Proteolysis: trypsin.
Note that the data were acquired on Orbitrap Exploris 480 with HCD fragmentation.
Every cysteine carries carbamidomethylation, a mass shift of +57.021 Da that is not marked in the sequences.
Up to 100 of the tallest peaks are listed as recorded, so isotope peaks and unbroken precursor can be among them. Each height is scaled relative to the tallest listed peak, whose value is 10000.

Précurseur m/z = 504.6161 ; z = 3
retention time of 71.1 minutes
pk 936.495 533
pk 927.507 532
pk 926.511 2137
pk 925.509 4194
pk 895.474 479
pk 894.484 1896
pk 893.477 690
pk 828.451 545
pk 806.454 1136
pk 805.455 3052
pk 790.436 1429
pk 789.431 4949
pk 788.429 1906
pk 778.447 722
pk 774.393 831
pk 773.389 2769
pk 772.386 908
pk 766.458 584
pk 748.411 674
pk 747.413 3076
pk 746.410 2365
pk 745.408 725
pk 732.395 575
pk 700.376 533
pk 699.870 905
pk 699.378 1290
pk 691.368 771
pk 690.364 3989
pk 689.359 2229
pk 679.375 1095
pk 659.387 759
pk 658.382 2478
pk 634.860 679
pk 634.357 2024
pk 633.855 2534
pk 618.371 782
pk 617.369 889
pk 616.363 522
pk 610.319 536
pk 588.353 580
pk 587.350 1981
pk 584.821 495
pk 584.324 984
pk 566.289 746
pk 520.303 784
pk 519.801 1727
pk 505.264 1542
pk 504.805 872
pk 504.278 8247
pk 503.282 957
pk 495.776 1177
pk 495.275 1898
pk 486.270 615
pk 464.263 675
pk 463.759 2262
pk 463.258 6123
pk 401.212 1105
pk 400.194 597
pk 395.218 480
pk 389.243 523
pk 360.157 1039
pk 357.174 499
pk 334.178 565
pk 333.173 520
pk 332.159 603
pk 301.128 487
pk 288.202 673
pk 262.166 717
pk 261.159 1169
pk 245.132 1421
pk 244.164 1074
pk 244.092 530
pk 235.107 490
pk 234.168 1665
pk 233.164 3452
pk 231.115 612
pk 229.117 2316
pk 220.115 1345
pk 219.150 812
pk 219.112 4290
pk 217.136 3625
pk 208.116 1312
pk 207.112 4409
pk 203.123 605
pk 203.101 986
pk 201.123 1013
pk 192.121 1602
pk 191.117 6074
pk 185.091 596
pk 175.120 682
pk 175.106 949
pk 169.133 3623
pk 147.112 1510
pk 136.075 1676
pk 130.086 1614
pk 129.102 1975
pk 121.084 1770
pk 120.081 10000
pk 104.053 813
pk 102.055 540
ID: IMVELPGIKEPER at M+1
Estimated probability: 0.90
Other possibilities: (ac)-M(ox)KRIVFLDYIR - 0.05
Mods: none
Molecular formula: C67H115N17O20S
Calculated mass: 1509.8225 Da
Share of listed intensity explained: 30%
Fragment matches under the best match:
m/z 175.120: y1
m/z 401.212: y3
m/z 828.451: y7
m/z 925.509: y8
m/z 463.258: y8++
m/z 519.801: y9++
m/z 584.324: y10++
m/z 633.855: y11++
m/z 699.378: y12++
m/z 245.132: b2
m/z 690.364: y12-H2O++
m/z 217.136: a2
m/z 504.278: prec+++
m/z 360.157: MVE internal
m/z 102.055: imm E
m/z 104.053: imm M
m/z 463.759: y8++ isotope
m/z 464.263: y8++ 2nd isotope
m/z 520.303: y9++ isotope
m/z 584.821: y10++ isotope
m/z 634.357: y11++ isotope
m/z 634.860: y11++ 2nd isotope
m/z 926.511: y8 isotope
m/z 927.507: y8 2nd isotope